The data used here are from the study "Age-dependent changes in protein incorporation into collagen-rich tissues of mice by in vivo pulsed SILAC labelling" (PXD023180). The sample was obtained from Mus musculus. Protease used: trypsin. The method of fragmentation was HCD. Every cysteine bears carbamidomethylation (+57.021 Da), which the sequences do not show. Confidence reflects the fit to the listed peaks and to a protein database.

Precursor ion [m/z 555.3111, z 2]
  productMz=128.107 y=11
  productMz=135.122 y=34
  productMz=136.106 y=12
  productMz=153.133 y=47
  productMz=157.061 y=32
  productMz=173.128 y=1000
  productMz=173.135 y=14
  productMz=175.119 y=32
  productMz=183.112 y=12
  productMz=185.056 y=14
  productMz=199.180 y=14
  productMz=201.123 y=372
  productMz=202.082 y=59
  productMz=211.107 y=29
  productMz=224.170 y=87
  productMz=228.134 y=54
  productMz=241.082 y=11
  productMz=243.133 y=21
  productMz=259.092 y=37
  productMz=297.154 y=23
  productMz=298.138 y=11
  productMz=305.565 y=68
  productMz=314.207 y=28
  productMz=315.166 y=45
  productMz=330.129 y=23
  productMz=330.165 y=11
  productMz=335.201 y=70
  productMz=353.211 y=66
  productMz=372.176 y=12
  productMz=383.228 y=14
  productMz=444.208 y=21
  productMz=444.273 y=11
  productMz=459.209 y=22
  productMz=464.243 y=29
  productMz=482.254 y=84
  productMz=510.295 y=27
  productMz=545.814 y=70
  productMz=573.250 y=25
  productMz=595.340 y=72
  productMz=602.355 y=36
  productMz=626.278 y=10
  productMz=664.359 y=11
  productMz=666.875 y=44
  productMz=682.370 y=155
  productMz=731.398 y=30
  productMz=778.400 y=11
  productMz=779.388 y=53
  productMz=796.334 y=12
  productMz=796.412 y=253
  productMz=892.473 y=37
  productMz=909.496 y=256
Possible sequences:
1. SLLNSLEEAK(+6.02) (99%)
Mods: a heavy SILAC label on K10 | Calculated mass: 1108.6071 Da | Mass error: +0.5 ppm | Matched intensity: 86% | Cleavages seen: 8 of 9 | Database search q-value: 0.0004 | Species: Mus musculus
Annotation: 153.133 is y1; 224.170 is y2; 353.211 is y3; 482.254 is y4; 595.340 is y5; 682.370 is y6; 796.412 is y7; 909.496 is y8; 201.123 is b2; 314.207 is b3; 135.122 is y1-H2O; 136.106 is y1-NH3; 335.201 is y3-H2O; 464.243 is y4-H2O; 664.359 is y6-H2O; 778.400 is y7-H2O; 779.388 is y7-NH3; 892.473 is y8-NH3; 183.112 is b2-H2O; 173.128 is a2; 202.082 is internal-NS; 228.134 is internal-LN; 241.082 is internal-EE-H2O; 243.133 is internal-LE; 259.092 is internal-EE; 297.154 is internal-LNS-H2O; 315.166 is internal-LNS; 330.129 is internal-EEA; 330.165 is internal-SLE; 372.176 is internal-LEE; 444.208 is internal-NSLE; 459.209 is internal-SLEE